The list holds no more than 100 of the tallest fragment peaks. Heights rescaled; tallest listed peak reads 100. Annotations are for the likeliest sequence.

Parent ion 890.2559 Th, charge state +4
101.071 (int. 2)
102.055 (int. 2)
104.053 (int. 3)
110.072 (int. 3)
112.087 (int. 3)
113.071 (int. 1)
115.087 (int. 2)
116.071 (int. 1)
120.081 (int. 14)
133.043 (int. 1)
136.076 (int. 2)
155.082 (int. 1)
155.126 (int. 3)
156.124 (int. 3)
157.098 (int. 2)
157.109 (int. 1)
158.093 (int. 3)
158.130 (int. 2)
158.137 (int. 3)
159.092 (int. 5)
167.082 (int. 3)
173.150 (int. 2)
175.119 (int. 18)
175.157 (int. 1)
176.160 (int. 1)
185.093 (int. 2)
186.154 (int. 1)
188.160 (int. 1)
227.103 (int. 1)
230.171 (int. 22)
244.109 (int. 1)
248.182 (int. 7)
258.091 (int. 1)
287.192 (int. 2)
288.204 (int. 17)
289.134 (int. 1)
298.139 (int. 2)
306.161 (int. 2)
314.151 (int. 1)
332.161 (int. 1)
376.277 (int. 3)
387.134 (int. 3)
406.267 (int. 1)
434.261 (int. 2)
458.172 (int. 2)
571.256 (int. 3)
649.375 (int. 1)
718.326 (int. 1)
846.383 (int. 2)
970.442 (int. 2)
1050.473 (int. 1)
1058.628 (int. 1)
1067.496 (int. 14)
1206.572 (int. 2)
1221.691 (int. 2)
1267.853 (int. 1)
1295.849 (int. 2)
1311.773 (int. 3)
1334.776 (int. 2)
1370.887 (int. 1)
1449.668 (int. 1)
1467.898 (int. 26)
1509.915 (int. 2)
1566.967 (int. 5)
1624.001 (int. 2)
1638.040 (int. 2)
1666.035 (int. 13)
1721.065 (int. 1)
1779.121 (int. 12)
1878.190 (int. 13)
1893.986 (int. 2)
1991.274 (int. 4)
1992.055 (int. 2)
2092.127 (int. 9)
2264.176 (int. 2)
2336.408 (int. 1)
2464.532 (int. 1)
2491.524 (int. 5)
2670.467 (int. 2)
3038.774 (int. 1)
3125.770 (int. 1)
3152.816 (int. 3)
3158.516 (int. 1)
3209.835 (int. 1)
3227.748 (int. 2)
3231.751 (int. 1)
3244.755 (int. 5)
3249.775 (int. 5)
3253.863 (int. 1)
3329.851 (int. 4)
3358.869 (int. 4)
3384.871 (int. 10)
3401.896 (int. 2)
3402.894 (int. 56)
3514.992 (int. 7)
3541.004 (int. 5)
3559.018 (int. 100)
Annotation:
1467.898 → b7
230.171 → cleaved tag
175.119 → y1
120.081 → imm. F
1067.496 → y10
1878.190 → b11
1666.035 → b9
1779.121 → b10
1566.967 → b8
159.092 → imm. W
2491.524 → b16
1991.274 → b12
112.087 → imm. R-NH3
104.053 → imm. M
158.093 → y1-NH3
1206.572 → y11-NH3
1638.040 → a9
1992.055 → y18
1295.849 → b5
287.192 → b1
434.261 → b2
970.442 → y9
306.161 → y2
289.134 → y2-NH3
406.267 → a2
1267.853 → a5
157.109 → y1-H2O
1449.668 → y13-NH3
1050.473 → y10-NH3
Match: (+229.16)-GFFK(+229.16)K(+229.16)GDVVIVLTGWRPGSGFTNTMR - 99%
Modifications: a TMT 6/10/11-plex tag on the N-terminus, a TMT 6/10/11-plex tag on K4 and a TMT 6/10/11-plex tag on K5; Error: -0.1 ppm; Intensity explained: 36%; Bonds covered: 13 of 25; Protein: Pyruvate kinase PKM (PKM, P14618); Location: 501-526; Organism: Homo sapiens; Neutral mass: 3556.994 Da; Residues whose order the peaks leave open: F3-K5, G6-D7, T13-R16, G18-T24

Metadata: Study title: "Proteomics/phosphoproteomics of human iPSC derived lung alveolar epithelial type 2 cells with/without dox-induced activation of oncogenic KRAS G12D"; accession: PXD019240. Sample: Homo sapiens. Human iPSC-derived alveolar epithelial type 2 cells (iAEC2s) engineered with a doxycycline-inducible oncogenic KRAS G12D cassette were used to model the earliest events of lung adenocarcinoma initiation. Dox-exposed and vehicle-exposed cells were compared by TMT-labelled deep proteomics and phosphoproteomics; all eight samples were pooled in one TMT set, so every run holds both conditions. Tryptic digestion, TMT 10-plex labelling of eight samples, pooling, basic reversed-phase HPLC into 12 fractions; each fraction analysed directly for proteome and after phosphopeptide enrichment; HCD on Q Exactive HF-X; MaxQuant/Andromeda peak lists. Experimental condition: strain: iPSC line with NKX2-1 GFP and SFTPC tdTomato reporters; material: iPSC-derived alveolar epithelial type 2 cells; genotype: doxycycline-inducible KRAS G12D in AAVS1; extract: whole proteome; tmt mix: doxycycline vs vehicle. Proteins were cut into peptides with trypsin. Mass spectrometer used: Q Exactive HF-X. These are deconvoluted peaks, so an ion of higher charge, the precursor included, can appear at its 1+ m/z.